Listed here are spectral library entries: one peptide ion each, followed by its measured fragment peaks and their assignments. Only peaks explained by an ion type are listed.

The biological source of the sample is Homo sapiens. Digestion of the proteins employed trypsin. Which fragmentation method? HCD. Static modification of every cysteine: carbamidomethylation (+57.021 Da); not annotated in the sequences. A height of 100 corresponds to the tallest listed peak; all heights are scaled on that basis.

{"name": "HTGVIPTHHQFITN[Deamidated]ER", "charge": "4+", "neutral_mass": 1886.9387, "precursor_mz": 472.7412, "peaks": [[110.071,42,"Imm-H"],[120.081,23,"Imm-F"],[175.119,21,"y1"],[221.103,4,"b2-H2O"],[239.114,29,"b2"],[258.145,4,"internal TGV"],[266.125,9,"internal HQ"],[275.125,6,"internal HH"],[287.136,4,"y2-NH3"],[296.135,14,"b3"],[304.161,100,"y2"],[318.156,4,"internal PTH-H2O"],[336.167,5,"internal PTH"],[367.209,24,"a4"],[377.193,12,"b4-H2O"],[395.203,77,"b4"],[419.188,16,"y3"],[480.293,5,"a5"],[481.751,6,"b9-H2O++"],[490.275,4,"b5-H2O"],[490.757,8,"b9++"],[508.288,18,"b5"],[520.236,44,"y4"],[523.257,10,"y8++"],[545.780,8,"b10-H2O++"],[554.786,13,"b10++"],[591.785,6,"y9++"],[601.284,7,"internal PTHHQ"],[605.343,7,"b6"],[633.320,11,"y5"],[690.837,8,"y11++"],[748.353,5,"internal PTHHQF"],[780.389,11,"y6"],[843.448,7,"b8"],[891.420,4,"y7-NH3"],[908.446,12,"y7"],[1045.505,15,"y8"]]}
Conf.: 99%

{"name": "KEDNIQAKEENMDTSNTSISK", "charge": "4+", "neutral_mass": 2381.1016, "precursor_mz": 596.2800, "peaks": [[101.072,20,"Imm-Q"],[102.056,26,"Imm-E"],[104.053,28,"Imm-M"],[129.103,100,"y1-H2O"],[147.113,26,"y1"],[216.134,8,"y2-H2O"],[234.146,26,"y2"],[240.134,12,"b2-H2O"],[348.121,7,"internal MDT"],[434.263,12,"y4"],[470.190,6,"b4-NH3"],[487.215,15,"b4"],[535.310,6,"y5"],[641.800,6,"b11-NH3++"],[649.352,7,"y6"],[650.312,25,"b11++"],[736.386,30,"y7"],[773.349,7,"b13++"],[837.430,22,"y8"],[952.457,7,"y9"]]}
Conf.: 90%

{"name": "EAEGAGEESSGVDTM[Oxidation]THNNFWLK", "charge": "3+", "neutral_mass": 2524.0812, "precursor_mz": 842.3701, "peaks": [[173.092,5,"a2"],[183.077,8,"b2-H2O"],[187.072,11,"internal EG"],[201.088,9,"b2"],[258.108,5,"internal AEG"],[260.197,2,"y2"],[312.119,5,"b3-H2O"],[329.145,2,"internal AEGA"],[330.130,8,"b3"],[369.142,25,"b4-H2O"],[430.195,3,"a5"],[440.179,20,"b5-H2O"],[458.189,12,"b5"],[497.199,5,"b6-H2O"],[626.240,4,"b7-H2O"],[644.255,2,"b7"],[711.827,5,"y11++"],[712.335,7,"y11++ 13C"],[732.666,4,"y20+++"],[775.673,10,"y21+++"],[776.010,26,"y21+++ 13C"],[789.871,9,"y13++"],[833.389,11,"y14++"],[833.892,14,"y14++ 13C"],[836.367,3,"precursor-H2O+++"],[836.698,13,"precursor-NH3+++"],[876.908,23,"y15++"],[932.414,2,"y16-H2O++"],[932.923,5,"y16-NH3++"],[941.427,22,"y16++"],[941.929,32,"y16++ 13C"],[997.444,4,"y17-NH3++"],[1005.949,9,"y17++"],[1025.455,3,"y18-H2O++"],[1025.963,7,"y18-H2O++ 13C"],[1034.464,54,"y18++"],[1034.961,100,"y18++ 13C"],[1066.486,3,"y20-CH4SO++"],[1069.980,12,"y19++"],[1089.988,2,"y20-NH3++"],[1098.490,18,"y20++"],[1098.992,36,"y20++ 13C"],[1163.011,3,"y21++"]]}
Conf.: 99%